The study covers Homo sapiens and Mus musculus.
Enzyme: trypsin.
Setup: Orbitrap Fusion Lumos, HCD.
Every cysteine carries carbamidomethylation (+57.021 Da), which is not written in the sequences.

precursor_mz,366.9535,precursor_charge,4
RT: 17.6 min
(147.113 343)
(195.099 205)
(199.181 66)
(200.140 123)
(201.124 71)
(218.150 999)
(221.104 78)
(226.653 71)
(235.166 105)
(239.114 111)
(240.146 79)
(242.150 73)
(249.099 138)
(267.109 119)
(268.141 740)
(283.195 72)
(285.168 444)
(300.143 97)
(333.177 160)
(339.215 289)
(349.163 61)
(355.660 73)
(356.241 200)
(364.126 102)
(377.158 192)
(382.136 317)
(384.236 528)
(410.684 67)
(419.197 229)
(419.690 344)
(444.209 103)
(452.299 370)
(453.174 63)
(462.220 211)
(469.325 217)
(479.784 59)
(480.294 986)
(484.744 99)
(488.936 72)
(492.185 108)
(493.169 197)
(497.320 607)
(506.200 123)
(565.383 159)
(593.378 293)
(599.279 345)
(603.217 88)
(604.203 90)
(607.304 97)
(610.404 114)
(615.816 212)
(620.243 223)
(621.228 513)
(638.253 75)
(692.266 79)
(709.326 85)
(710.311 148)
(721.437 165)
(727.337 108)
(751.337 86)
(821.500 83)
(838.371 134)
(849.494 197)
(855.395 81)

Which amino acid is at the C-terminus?
K (lysine).

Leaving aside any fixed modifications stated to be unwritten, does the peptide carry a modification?
Nope.

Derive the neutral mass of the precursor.
Taking the proton mass 1.00728 off the m/z and then multiplying by 4 gives 1463.785 Da.

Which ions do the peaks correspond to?
y1 = 147.113, y2-H2O = 200.140, y2-NH3 = 201.124, y2 = 218.150, int. HE-CO = 239.114, int. IQ = 242.150, int. HE-H2O = 249.099, int. HE = 267.109, b2-NH3 = 268.141, b2 = 285.168, y5²⁺ = 300.143, y3 = 333.177, y6-NH3²⁺ = 355.660, a3 = 356.241, int. HED-H2O = 364.126, int. HED = 382.136, b3 = 384.236, y7-H2O²⁺ = 419.197, y7-NH3²⁺ = 419.690, y4-H2O = 444.209, int. HEDA = 453.174, y4 = 462.220, a4 = 469.325, b4-NH3 = 480.294, y8²⁺ = 484.744, p³⁺ = 488.936, b4 = 497.320, b5-NH3 = 593.378, y5 = 599.279, b5 = 610.404, b10-NH3²⁺ = 615.816, y6-H2O = 709.326, y6-NH3 = 710.311, b6-NH3 = 721.437, y6 = 727.337, y7-NH3 = 838.371, b7-NH3 = 849.494, y7 = 855.395

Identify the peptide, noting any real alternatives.
QRVLIQQHEDAK
Assignment confidence: almost certain
Next best: none